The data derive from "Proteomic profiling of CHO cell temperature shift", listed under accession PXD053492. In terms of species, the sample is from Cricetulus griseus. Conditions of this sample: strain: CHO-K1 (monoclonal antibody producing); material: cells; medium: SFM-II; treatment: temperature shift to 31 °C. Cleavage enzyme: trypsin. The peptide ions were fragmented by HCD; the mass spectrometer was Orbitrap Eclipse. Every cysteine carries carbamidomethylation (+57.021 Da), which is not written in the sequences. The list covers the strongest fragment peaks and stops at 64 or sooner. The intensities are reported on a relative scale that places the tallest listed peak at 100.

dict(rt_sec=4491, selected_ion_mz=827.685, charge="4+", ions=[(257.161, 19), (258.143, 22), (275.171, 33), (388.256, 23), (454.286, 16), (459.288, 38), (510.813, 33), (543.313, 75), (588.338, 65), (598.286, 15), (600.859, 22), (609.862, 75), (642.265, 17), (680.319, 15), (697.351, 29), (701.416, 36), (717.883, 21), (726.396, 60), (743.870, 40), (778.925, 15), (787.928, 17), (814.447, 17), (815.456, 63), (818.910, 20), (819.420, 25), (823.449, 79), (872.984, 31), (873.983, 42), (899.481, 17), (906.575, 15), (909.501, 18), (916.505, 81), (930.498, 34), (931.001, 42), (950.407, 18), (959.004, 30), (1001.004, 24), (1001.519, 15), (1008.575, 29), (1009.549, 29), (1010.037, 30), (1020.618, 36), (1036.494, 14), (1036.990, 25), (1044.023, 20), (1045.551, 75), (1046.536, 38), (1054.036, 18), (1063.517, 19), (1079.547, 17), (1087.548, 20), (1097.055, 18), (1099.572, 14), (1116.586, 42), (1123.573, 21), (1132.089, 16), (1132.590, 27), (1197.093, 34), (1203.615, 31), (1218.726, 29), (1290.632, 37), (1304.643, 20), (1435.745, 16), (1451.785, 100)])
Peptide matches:
* KKPTPIQLNPTPDGSAVN[Deamidated]GTSSAETNLEALQK (confidence 85%)
* another sequence or form (confidence 15%)
Mods: deamidation on N18 | Backbone bonds with an ion: 19 of 31 | Organism: Cricetulus griseus | Observed mass: 3306.711 Da | Stretches of unproven order: K1-L8, P10-T11, P12-S15, Q31-K32
Ions assigned: 257.161 y2-H2O | 258.143 y2-NH3 | 275.171 y2 | 388.256 y3 | 459.288 y4 | 510.813 b9^2 | 588.338 y5 | 600.859 b11-H2O^2 | 609.862 b11^2 | 701.416 y6 | 778.925 b15-H2O^2 | 787.928 b15^2 | 814.447 b16-H2O^2 | 815.456 y7 | 823.449 b16^2 | 872.984 b17^2 | 899.481 y8-NH3 | 906.575 b8 | 916.505 y8 | 930.498 b18^2 | 931.001 b18^2 13C | 959.004 b19^2 | 1001.004 b20-NH3^2 | 1020.618 b9 | 1036.494 y21-H2O^2 | 1036.990 y21-NH3^2 | 1044.023 b21-H2O^2 | 1045.551 y9 | 1087.548 b22-H2O^2 | 1099.572 y10-NH3 | 1116.586 y10 | 1123.573 b23-NH3^2 | 1132.089 b23^2 | 1132.590 b23^2 13C | 1203.615 y11 | 1218.726 b11 | 1290.632 y12